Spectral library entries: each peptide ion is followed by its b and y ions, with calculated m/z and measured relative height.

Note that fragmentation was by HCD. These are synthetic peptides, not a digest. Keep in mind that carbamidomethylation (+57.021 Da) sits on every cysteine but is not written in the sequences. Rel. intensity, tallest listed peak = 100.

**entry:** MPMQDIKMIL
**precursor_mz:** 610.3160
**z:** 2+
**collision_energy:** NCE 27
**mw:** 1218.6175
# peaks
132.102 <14.0> <y1>
229.101 <13.0> <b2>
245.186 <28.0> <y2>
360.141 <13.0> <b3>
376.226 <6.0> <y3>
422.706 <8.0> <b7++>
488.227 <27.0> <b8++>
496.269 <6.0> <y8++>
504.321 <8.0> <y4>
544.796 <100.0> <y9++>
603.227 <11.0> <b5>
617.405 <8.0> <y5>
716.311 <23.0> <b6>
732.432 <9.0> <y6>
844.406 <31.0> <b7>
860.491 <18.0> <y7>
975.446 <43.0> <b8>
991.531 <20.0> <y8>
1088.584 <27.0> <y9>

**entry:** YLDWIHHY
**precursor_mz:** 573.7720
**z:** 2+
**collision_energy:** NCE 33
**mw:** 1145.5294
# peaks
182.081 <31.0> <y1>
277.155 <24.0> <b2>
319.140 <65.0> <y2>
378.185 <5.0> <y5++>
392.182 <25.0> <b3>
435.698 <10.0> <y6++>
456.199 <57.0> <y3>
492.240 <6.0> <y7++>
569.283 <15.0> <y4>
755.362 <37.0> <y5>
870.389 <100.0> <y6>
983.473 <24.0> <y7>

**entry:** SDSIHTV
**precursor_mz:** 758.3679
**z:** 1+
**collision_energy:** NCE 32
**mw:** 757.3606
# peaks
203.066 <9.4> <b2>
219.134 <8.2> <y2>
290.098 <38.8> <b3>
356.193 <100.0> <y3>
403.182 <3.5> <b4>
469.277 <4.7> <y4>
540.241 <83.5> <b5>
556.309 <10.6> <y5>
641.289 <40.0> <b6>

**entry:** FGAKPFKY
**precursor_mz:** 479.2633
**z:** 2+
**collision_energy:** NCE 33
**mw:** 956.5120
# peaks
182.081 <98.0> <y1>
205.097 <70.0> <b2>
276.134 <15.0> <b3>
277.652 <1.0> <y4++>
310.176 <64.0> <y2>
341.700 <4.0> <y5++>
377.218 <2.0> <y6++>
388.726 <16.0> <b7++>
404.229 <15.0> <b4>
405.729 <27.0> <y7++>
457.245 <10.0> <y3>
501.282 <25.0> <b5>
554.297 <100.0> <y4>
648.350 <40.0> <b6>
682.392 <19.0> <y5>
753.429 <18.0> <y6>
776.445 <14.0> <b7>
810.451 <63.0> <y7>

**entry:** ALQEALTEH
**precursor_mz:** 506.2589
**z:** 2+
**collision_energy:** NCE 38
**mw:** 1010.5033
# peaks
156.077 <100.0> <y1>
185.128 <20.0> <b2>
250.129 <1.0> <y4++>
285.119 <23.0> <y2>
313.187 <5.0> <b3>
386.167 <45.0> <y3>
442.230 <3.0> <b4>
499.251 <18.0> <y4>
570.288 <22.0> <y5>
699.331 <12.0> <y6>
827.389 <4.0> <y7>

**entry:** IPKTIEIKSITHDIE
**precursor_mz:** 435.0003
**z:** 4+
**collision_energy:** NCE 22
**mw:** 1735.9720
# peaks
148.060 <10.0> <y1>
261.145 <2.0> <y2>
492.952 <52.0> <b13+++>
509.619 <2.0> <y13+++>
528.290 <4.0> <y9++>
530.647 <15.0> <b14+++>
541.970 <100.0> <y14+++>
592.812 <1.0> <y10++>
699.877 <3.0> <y12++>
738.925 <6.0> <b13++>

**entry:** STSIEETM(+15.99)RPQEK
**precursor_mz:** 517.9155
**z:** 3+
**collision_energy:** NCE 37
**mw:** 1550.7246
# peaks
147.113 <38.7> <y1>
189.087 <84.0> <b2>
276.119 <2.7> <b3>
276.155 <20.0> <y2>
402.705 <4.0> <y6++>
404.214 <2.7> <y3>
453.229 <24.0> <y7++>
501.267 <49.3> <y4>
517.750 <36.0> <y8++>
518.246 <13.3> <b5>
582.272 <100.0> <y9++>
638.814 <44.0> <y10++>
657.368 <26.7> <y5>
682.330 <57.3> <y11++>
732.854 <2.7> <y12++>
804.403 <17.3> <y6>
905.451 <34.7> <y7>
1034.494 <32.0> <y8>
1163.536 <44.0> <y9>

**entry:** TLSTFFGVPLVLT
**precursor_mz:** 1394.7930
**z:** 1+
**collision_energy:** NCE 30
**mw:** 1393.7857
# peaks
215.139 <21.0> <b2>
233.150 <6.0> <y2>
302.171 <9.0> <b3>
332.218 <9.0> <y3>
542.355 <100.0> <y5>
550.287 <11.0> <b5>
641.423 <8.0> <y6>
697.356 <6.0> <b6>
754.377 <11.0> <b7>
853.445 <18.0> <b8>
950.498 <3.0> <b9>
1063.582 <8.0> <b10>
1162.651 <2.0> <b11>
1275.735 <2.0> <b12>
1293.745 <3.0> <y12>

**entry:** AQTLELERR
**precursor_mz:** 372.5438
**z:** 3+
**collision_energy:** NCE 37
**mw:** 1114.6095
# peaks
166.114 <39.0> <y2++>
175.119 <100.0> <y1>
200.103 <17.0> <b2>
230.635 <3.0> <y3++>
287.177 <39.0> <y4++>
331.220 <15.0> <y2>
351.698 <26.0> <y5++>
408.240 <35.0> <y6++>
458.764 <31.0> <y7++>
460.263 <5.0> <y3>
573.347 <8.0> <y4>
702.389 <8.0> <y5>
815.473 <2.0> <y6>

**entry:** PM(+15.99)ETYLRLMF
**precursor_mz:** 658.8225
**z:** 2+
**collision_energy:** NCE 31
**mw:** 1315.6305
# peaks
166.086 <12.0> <y1>
245.095 <74.0> <b2>
297.127 <8.0> <y2>
374.138 <28.0> <b3>
454.221 <25.0> <b7++>
475.186 <9.0> <b4>
510.763 <43.0> <b8++>
566.312 <20.0> <y4>
576.283 <33.0> <b9++>
610.296 <6.0> <y9++>
638.249 <3.0> <b5>
679.396 <27.0> <y5>
751.333 <3.0> <b6>
842.459 <35.0> <y6>
943.507 <48.0> <y7>
1020.518 <6.0> <b8>
1072.550 <100.0> <y8>
1151.559 <5.0> <b9>
1219.585 <26.0> <y9>

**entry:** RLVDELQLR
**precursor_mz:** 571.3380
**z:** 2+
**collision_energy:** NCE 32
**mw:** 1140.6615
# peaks
175.119 <75.0> <y1>
484.288 <100.0> <b4>
529.346 <25.0> <y4>
613.330 <50.0> <b5>
658.388 <100.0> <y5>
854.473 <25.0> <b7>

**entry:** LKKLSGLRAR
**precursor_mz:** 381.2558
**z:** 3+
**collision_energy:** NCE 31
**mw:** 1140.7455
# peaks
175.119 <7.0> <y1>
242.186 <3.0> <b2>
330.201 <5.0> <y6++>
386.743 <25.0> <y7++>
450.791 <100.0> <y8++>
514.838 <31.0> <y9++>
515.341 <17.0> <y4>
659.395 <4.0> <y6>
772.479 <2.0> <y7>